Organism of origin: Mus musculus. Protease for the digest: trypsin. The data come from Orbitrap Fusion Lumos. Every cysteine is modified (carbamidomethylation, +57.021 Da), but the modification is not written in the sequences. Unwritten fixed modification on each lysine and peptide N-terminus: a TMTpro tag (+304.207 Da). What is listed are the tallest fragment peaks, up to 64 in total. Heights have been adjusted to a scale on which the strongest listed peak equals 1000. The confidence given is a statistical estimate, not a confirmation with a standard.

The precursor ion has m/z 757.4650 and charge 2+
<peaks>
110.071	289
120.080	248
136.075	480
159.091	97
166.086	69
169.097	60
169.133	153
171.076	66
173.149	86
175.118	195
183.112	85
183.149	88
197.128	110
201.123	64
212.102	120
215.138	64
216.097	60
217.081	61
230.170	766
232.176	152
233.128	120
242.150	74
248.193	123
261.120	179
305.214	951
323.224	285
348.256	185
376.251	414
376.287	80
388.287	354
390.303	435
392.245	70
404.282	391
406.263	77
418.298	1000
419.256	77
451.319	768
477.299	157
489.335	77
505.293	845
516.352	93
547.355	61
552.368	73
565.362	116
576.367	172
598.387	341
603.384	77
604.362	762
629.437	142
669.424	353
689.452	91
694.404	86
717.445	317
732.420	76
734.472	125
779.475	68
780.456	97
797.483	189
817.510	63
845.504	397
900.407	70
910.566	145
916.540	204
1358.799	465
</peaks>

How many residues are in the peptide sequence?
8 amino acid residues.

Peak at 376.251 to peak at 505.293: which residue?
Gap: 129.042 | Match: glutamate (E) | Residue mass: 129.043

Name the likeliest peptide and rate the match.
  AEVLQAFK	99%

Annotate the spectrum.
ion	m/z
imm F	120.080
whole tag	305.214
a1	348.256
b1	376.251
y1	451.319
a2	477.299
b2	505.293
a3	576.367
y2	598.387
b3	604.362
y3	669.424
a4	689.452
b4	717.445
y4-H2O	779.475
y4-NH3	780.456
y4	797.483
a5	817.510
b5	845.504
y5	910.566
b6	916.540

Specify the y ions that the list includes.
y1, y2, y3, y4 and y5.

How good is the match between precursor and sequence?
The theoretical value, m/z 757.4653, yields a relative error of -0.4 ppm.

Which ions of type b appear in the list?
b1, b2, b3, b4, b5 and b6.